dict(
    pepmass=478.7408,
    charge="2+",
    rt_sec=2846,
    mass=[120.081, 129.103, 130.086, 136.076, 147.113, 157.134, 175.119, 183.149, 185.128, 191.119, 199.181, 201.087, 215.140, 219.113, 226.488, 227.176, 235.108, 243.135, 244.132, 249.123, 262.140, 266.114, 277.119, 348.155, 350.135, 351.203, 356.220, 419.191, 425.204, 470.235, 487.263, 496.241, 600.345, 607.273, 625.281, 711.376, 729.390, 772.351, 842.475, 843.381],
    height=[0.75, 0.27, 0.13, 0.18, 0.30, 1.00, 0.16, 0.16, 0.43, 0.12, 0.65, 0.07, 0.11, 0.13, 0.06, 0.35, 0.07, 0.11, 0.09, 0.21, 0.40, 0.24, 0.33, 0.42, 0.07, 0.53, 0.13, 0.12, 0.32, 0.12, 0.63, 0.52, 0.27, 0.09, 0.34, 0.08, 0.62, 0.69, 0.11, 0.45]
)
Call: LAFEAYDK
Confidence: confident, 99%
Cleavages seen: 7 of 7; From protein: Phosphomannomutase (PMM1, A0ABP0DIH0); Position in protein: 156-163; Neutral mass: 955.467 Da
Assigned peaks: F immonium (120.081); y1-H2O (129.103); y1-NH3 (130.086); Y immonium (136.076); y1 (147.113); a2 (157.134); b2 (185.128); int(AF-CO) (191.119); int(EA) (201.087); int(AF) (219.113); int(AY) (235.108); y2-H2O (244.132); int(FE-CO) (249.123); y2 (262.140); int(FE) (277.119); int(AFE) (348.155); int(AYD) (350.135); int(AFEA) (419.191); y3 (425.204); y4 (496.241); y5-H2O (607.273); y5 (625.281); y6 (772.351); y7 (843.381)

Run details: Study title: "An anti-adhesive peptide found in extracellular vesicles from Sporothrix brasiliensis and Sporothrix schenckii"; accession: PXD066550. Taxonomy: Sporothrix sp. Peptides were produced with trypsin as the protease. How were the spectra acquired? On Orbitrap Exploris 480, using HCD.